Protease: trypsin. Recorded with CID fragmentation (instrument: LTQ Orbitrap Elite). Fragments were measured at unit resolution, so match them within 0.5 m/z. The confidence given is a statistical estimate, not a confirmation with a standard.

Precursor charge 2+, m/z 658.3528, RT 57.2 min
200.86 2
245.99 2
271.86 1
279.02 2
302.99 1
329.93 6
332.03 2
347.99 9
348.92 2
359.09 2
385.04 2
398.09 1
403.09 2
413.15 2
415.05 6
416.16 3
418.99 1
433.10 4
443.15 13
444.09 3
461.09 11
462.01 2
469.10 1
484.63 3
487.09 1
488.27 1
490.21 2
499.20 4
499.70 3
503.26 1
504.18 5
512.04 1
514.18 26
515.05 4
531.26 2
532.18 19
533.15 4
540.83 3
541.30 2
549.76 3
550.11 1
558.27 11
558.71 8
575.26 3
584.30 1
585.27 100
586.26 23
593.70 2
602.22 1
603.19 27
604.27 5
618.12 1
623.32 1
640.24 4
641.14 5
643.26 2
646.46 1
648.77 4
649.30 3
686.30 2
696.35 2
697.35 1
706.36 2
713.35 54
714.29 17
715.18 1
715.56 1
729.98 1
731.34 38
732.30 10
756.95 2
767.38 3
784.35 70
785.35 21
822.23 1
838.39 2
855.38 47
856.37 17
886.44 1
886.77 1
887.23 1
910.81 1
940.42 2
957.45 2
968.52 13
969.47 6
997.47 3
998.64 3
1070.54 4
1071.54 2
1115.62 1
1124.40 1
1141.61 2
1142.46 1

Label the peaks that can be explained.
  359.09 y3
  585.27 y5
  713.35 y6
  784.35 y7
  855.38 y8
  968.52 y9
  484.63 y9^2+
  558.27 y10^2+
  347.99 b3
  461.09 b4
  532.18 b5
  603.19 b6
  731.34 b7
  1070.54 b10
  1141.61 b11
  767.38 y7-NH3
  443.15 b4-H2O
  514.18 b5-H2O
  433.10 a4
  504.18 a5
  575.26 a6
  649.30 p-H2O^2+
  462.01 b4 13C
  515.05 b5-H2O 13C
  533.15 b5 13C
  586.26 y5 13C
  604.27 b6 13C
  732.30 b7 13C
  785.35 y7 13C
  856.37 y8 13C
  969.47 y9 13C
  1071.54 b10 13C
  1142.46 b11 13C

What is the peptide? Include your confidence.
EAFLAAQPELAR - firm

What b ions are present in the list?
b3, b4, b5, b6, b7, b10 and b11.

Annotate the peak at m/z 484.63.
The ion at m/z 484.63 is y9^2+, corresponding to the last 9 residues (LAAQPELAR), charge 2+.

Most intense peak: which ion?
You are looking at y5 at m/z 585.27, which corresponds to the last 5 residues (PELAR), charge 1+.

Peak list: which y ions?
y3, y5, y6, y7, y8, y9 and y10.